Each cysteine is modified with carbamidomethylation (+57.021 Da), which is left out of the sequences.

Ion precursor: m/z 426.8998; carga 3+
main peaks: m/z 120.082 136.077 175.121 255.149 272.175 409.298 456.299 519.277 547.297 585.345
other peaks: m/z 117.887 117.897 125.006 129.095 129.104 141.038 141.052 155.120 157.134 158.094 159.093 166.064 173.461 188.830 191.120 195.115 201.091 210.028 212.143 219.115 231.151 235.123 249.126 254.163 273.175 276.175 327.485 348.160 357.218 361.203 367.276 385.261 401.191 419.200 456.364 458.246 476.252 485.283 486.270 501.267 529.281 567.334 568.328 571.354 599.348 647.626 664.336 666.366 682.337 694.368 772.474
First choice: KFAEAFEAIPR (prob. 0.99)
Modifications: none | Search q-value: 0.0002 | Source protein: T-complex protein 1 subunit theta (CCT8, P50990) | Location: 440-450 | Organism: Homo sapiens | Precursor neutral mass: 1277.678 Da | Residues the ladder does not order: K1-F2, A3-E4
Marked peaks:
120.082: imm F
456.299: y4
272.175: y2
585.345: y5
255.149: y2-NH3
547.297: b5
175.121: y1
567.334: y5-H2O
385.261: y3
694.368: b6
529.281: b5-H2O
348.160: internal FAE
419.200: internal FAEA
158.094: y1-NH3
219.115: internal FA
476.252: b4
666.366: a6
254.163: y2-H2O
458.246: b4-H2O
191.120: internal FA-CO
276.175: b2
201.091: internal AE
Likely co-fragmented peptide: KLDELYGTWR (3+, m/z 427.56): b3 357.218, y2 361.203, y4 519.277, b5 599.348, y5 682.337

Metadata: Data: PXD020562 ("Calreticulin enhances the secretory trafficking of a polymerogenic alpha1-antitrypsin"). Sample origin: Homo sapiens. Recorded for this sample: strain: Huh7.5; material: hepatoma cells; treatment: transfected with eYFP-ATZ; extract: GFP-Trap pull-down of eYFP-ATZ. For digestion, trypsin was used. How were the ions fragmented? By HCD.